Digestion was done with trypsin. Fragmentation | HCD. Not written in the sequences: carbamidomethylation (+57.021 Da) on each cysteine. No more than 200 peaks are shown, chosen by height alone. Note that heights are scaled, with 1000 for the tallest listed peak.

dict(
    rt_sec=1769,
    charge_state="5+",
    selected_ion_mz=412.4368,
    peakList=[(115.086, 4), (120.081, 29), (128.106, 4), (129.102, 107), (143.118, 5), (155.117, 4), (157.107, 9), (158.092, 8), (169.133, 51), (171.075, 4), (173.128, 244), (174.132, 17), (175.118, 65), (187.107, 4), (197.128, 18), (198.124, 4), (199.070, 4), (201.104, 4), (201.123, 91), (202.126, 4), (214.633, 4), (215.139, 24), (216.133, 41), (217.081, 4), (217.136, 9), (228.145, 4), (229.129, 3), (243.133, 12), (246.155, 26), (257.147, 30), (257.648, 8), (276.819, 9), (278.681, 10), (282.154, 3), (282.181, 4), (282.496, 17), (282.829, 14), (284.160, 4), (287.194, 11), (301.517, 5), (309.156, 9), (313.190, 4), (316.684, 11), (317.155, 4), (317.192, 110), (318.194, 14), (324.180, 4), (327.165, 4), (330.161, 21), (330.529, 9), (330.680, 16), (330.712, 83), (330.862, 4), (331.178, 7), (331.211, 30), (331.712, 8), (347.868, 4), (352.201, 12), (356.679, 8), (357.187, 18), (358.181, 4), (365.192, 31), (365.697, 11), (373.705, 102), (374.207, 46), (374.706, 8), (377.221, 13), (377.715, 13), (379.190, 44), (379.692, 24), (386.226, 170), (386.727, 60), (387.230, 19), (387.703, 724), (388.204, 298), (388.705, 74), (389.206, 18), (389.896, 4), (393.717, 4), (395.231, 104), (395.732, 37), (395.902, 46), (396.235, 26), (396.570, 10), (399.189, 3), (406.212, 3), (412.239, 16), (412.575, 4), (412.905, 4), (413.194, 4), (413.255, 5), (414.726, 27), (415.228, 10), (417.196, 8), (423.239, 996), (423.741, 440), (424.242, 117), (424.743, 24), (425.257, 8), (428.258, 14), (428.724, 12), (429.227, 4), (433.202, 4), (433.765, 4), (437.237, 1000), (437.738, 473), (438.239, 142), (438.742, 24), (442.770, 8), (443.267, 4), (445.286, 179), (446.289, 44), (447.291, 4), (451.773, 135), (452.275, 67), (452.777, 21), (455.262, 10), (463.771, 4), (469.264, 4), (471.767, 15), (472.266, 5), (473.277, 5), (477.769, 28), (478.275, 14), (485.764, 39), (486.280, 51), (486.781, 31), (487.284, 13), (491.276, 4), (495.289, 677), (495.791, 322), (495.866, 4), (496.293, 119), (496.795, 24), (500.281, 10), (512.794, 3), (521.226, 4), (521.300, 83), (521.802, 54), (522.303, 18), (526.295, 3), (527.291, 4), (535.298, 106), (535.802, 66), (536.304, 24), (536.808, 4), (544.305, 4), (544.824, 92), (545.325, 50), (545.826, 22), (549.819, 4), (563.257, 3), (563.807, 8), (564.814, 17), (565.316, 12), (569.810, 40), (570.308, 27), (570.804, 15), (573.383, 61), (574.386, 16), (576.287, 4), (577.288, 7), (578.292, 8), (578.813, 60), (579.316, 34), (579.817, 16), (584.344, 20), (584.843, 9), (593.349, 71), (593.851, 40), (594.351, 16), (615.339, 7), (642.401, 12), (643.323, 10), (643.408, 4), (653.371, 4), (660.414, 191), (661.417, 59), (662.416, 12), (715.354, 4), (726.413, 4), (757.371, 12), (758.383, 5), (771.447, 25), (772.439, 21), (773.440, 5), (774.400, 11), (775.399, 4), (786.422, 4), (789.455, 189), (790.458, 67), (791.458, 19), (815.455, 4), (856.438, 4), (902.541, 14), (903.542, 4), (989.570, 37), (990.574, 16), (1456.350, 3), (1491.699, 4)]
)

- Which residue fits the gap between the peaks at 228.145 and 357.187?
  A gap of 129.042 fits glutamate (E), residue mass 129.043.

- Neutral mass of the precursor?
  2057.148 Da, the result of (m/z minus 1.00728) times 5.

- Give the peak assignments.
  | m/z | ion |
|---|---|
| 175.118 | y1 +R |
| 246.155 | y2 +A |
| 317.192 | y3 +A |
| 445.286 | y4 +K |
| 573.383 | y5 +K |
| 287.194 | y5++ |
| 660.414 | y6 +S |
| 330.712 | y6++ |
| 789.455 | y7 +E |
| 395.231 | y7++ |
| 902.541 | y8 +L |
| 451.773 | y8++ |
| 301.517 | y8+++ |
| 989.570 | y9 +S |
| 495.289 | y9++ |
| 330.529 | y9+++ |
| 544.824 | y10++ +V |
| 593.349 | y11++ +P |
| 395.902 | y11+++ |
| 228.145 | b2 +RA |
| 357.187 | b3 +E |
| 257.147 | b4++ +R |
| 330.680 | b5++ +F |
| 774.400 | b6 +N |
| 387.703 | b6++ |
| 437.237 | b7++ +V |
| 485.764 | b8++ +P |
| 324.180 | b8+++ |
| 535.298 | b9++ +V |
| 578.813 | b10++ +S |
| 157.107 | y1-H2O |
| 158.092 | y1-NH3 |
| 229.129 | y2-NH3 |
| 428.258 | y4-NH3 |
| 214.633 | y4-NH3++ |
| 278.681 | y5-NH3++ |
| 642.401 | y6-H2O |
| 771.447 | y7-H2O |
| 386.226 | y7-H2O++ |
| 442.770 | y8-H2O++ |
| 486.280 | y9-H2O++ |
| 584.344 | y11-H2O++ |
| 643.323 | b5-NH3 |
| 757.371 | b6-NH3 |
| 379.190 | b6-NH3++ |
| 856.438 | b7-NH3 |
| 428.724 | b7-NH3++ |
| 526.295 | b9-H2O++ |
| 569.810 | b10-H2O++ |
| 169.133 | int VP-CO |
| 173.128 | int SL-CO |
| 187.107 | int VS |
| 197.128 | int VP |
| 198.124 | int SK-H2O |
| 199.070 | int ES-H2O |
| 201.123 | int SL |
| 215.139 | int LE-CO |
| 216.133 | int SK |
| 217.081 | int ES |
| 243.133 | int LE |
| 284.160 | int PVS |
| 417.196 | int SLES |
| 120.081 | immonium F |
| 174.132 | int SL-CO isotope |
| 202.126 | int SL isotope |
| 217.136 | int SK isotope |
| 257.648 | b4++ isotope |
| 318.194 | y3 isotope |
| 330.862 | y9+++ isotope |
| 331.211 | y6++ isotope |
| 331.712 | y6++ 2nd isotope |
| 379.692 | b6-NH3++ isotope |
| 386.727 | y7-H2O++ isotope |
| 387.230 | y7-H2O++ 2nd isotope |
| 388.204 | b6++ isotope |
| 388.705 | b6++ 2nd isotope |
| 389.206 | b6++ 3rd isotope |
| 395.732 | y7++ isotope |
| 396.235 | y11+++ isotope |
| 396.570 | y11+++ 2nd isotope |
| 429.227 | b7-NH3++ isotope |
| 437.738 | b7++ isotope |
| 438.239 | b7++ 2nd isotope |
| 438.742 | b7++ 3rd isotope |
| 446.289 | y4 isotope |
| 447.291 | y4 2nd isotope |
| 452.275 | y8++ isotope |
| 452.777 | y8++ 2nd isotope |
| 486.781 | y9-H2O++ isotope |
| 487.284 | y9-H2O++ 2nd isotope |
| 495.791 | y9++ isotope |
| 496.293 | y9++ 2nd isotope |
| 496.795 | y9++ 3rd isotope |
| 535.802 | b9++ isotope |
| 536.304 | b9++ 2nd isotope |
| 536.808 | b9++ 3rd isotope |
| 545.325 | y10++ isotope |
| 545.826 | y10++ 2nd isotope |
| 570.308 | b10-H2O++ isotope |
| 570.804 | b10-H2O++ 2nd isotope |
| 574.386 | y5 isotope |
| 579.316 | b10++ isotope |
| 579.817 | b10++ 2nd isotope |
| 584.843 | y11-H2O++ isotope |
| 593.851 | y11++ isotope |
| 594.351 | y11++ 2nd isotope |
| 643.408 | y6-H2O isotope |
| 661.417 | y6 isotope |
| 662.416 | y6 2nd isotope |
| 775.399 | b6 isotope |
| 790.458 | y7 isotope |
| 791.458 | y7 2nd isotope |
| 903.542 | y8 isotope |
| 990.574 | y9 isotope |

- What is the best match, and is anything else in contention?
  RAERFNVPVSLESKKAAR
Certainty: secure